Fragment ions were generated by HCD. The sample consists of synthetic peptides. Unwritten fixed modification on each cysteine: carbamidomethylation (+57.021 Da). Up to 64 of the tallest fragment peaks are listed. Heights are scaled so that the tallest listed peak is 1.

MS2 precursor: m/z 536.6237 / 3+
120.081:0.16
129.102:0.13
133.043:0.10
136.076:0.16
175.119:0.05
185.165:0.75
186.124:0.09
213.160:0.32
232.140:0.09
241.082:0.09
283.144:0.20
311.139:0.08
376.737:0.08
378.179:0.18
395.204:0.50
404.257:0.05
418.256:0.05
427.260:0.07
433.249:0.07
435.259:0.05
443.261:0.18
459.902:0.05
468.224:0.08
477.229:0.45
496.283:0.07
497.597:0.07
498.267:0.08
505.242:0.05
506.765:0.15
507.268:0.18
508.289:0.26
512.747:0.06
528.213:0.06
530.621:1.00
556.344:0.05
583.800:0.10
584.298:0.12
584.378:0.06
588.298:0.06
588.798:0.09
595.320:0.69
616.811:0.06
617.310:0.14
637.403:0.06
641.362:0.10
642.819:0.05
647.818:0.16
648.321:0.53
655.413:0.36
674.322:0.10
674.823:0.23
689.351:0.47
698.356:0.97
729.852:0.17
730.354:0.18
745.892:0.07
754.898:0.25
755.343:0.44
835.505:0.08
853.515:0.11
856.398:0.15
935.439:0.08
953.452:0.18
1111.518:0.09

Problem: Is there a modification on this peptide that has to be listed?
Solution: None to report.

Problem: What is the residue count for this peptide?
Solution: It has 15 residues.

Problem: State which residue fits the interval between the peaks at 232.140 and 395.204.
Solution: Gap 163.064: tyrosine (Y), residue mass 163.063.

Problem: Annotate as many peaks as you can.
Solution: precursor-H2O³⁺ (530.62) | y13²⁺ (698.36) | a2 (185.17) | y5 (595.32) | y3 (395.20) | y13-H2O²⁺ (689.35) | y8²⁺ (477.23) | y6 (755.34) | b7 (655.41) | b2 (213.16) | y4 (508.29) | y14²⁺ (754.90) | y8 (953.45) | y6²⁺ (378.18) | immonium Y (136.08) | y7 (856.40) | b9 (853.52) | immonium C(cam) (133.04) | y2 (232.14) | int GK (186.12) | y10 (1111.52) | y8-H2O²⁺ (468.22) | b9-H2O (835.51) | b10-H2O²⁺ (498.27) | y8-H2O (935.44) | b8²⁺ (376.74) | y14-H2O²⁺ (745.89) | b9²⁺ (427.26) | b7-H2O (637.40) | b6 (584.38) | y9²⁺ (512.75) | y1 (175.12) | b9-H2O²⁺ (418.26)

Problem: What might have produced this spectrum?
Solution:
#1 VIGKVSAPTCSIYGR - almost certain

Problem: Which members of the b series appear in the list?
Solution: b2, b6, b7, b8 and b9.

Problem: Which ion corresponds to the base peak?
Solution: The peak at m/z 530.621 is assigned to precursor-H2O³⁺, which represents the whole peptide after loss of water.

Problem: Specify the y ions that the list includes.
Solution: y1, y2, y3, y4, y5, y6, y7, y8, y9, y10, y13 and y14.